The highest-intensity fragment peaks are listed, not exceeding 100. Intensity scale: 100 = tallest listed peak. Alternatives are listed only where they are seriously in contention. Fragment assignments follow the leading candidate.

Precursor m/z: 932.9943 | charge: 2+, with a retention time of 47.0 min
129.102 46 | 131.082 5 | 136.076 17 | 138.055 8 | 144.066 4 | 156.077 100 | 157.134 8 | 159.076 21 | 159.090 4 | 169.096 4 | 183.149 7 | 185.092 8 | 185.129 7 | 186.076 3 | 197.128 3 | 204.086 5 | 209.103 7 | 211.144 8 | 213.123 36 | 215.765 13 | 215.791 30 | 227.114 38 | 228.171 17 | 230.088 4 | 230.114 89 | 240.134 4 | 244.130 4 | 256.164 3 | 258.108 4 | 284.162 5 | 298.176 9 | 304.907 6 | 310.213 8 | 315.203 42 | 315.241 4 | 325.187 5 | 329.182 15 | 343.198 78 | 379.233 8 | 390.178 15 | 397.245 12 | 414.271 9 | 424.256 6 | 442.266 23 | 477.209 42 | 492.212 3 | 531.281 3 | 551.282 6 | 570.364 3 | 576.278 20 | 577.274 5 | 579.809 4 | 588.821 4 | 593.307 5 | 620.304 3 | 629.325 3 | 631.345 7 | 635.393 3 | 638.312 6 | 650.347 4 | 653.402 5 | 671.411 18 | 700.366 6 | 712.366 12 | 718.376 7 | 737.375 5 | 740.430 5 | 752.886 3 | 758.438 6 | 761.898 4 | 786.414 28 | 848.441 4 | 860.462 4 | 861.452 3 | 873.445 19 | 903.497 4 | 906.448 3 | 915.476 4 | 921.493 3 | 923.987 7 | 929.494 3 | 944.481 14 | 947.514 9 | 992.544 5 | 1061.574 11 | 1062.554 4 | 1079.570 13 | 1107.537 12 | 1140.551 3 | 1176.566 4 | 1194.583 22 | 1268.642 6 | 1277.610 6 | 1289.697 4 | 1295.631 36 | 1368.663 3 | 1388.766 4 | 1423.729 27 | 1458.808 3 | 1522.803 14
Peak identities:
* 156.077 = y(1)+
* 227.114 = y(2)+
* 390.178 = y(3)+
* 477.209 = y(4)+
* 576.278 = y(5)+
* 786.414 = y(7)+
* 873.445 = y(8)+
* 944.481 = y(9)+
* 1107.537 = y(10)+
* 1194.583 = y(11)+
* 1295.631 = y(12)+
* 1423.729 = y(13)+
* 712.366 = y(13)++
* 1522.803 = y(14)+
* 761.898 = y(14)++
* 159.076 = b(2)+
* 230.114 = b(3)+
* 343.198 = b(4)+
* 442.266 = b(5)+
* 570.364 = b(6)+
* 671.411 = b(7)+
* 758.438 = b(8)+
* 921.493 = b(9)+
* 992.544 = b(10)+
* 1079.570 = b(11)+
* 588.821 = b(12)++
* 1289.697 = b(13)+
* 1388.766 = b(14)+
* 209.103 = y(2)-H2O+
* 1176.566 = y(11)-H2O+
* 1277.610 = y(12)-H2O+
* 752.886 = y(14)-H2O++
* 325.187 = b(4)-H2O+
* 424.256 = b(5)-H2O+
* 653.402 = b(7)-H2O+
* 740.430 = b(8)-H2O+
* 903.497 = b(9)-H2O+
* 1061.574 = b(11)-H2O+
* 1062.554 = b(11)-NH3+
* 531.281 = b(11)-H2O++
* 579.809 = b(12)-H2O++
* 1458.808 = b(15)-NH3+
* 131.082 = a(2)+
* 315.203 = a(4)+
* 414.271 = a(5)+
* 923.987 = precursor-H2O++
* 157.134 = internal AI-CO
* 183.149 = internal PI-CO
* 185.092 = internal SP
* 185.129 = internal AI
* 211.144 = internal PI
* 228.171 = internal VK
* 256.164 = internal AAI
* 298.176 = internal SPI
* 310.213 = internal PIV
* 397.245 = internal SPIV
* 631.345 = internal PIVSYA
* 136.076 = immonium Y
First choice: SAAIVKTSYASPIVSYAH (high)
Modifications: none
Calculated mass: 1863.9731 Da
Share of listed intensity explained: 75%
Bond coverage: 16 of 17
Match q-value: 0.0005
Source protein: Cuticle protein (HERILL_LOCUS7061, A0A7R8YVU3)
Residues: 205-222
Observed mass: 1863.974 Da

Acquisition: Origin (species): Hermetia illucens. The study looks for antimicrobial peptides that black soldier fly larvae make when challenged with the sulfate-reducing bacterium Desulfovibrio vulgaris. Fifth-instar larvae injected with D. vulgaris were compared with untreated control larvae by peptidomics, and upregulated peptides were screened as antimicrobial candidates. Experimental condition: material: whole larvae; time: fifth-instar larvae, 24 h after challenge; treatment: untreated control; extract: 8 M urea lysate, ultrafiltration filtrate (peptides). These peptides were analyzed without prior protease digestion. Fragmentation was carried out by HCD, with Q Exactive HF-X as the instrument.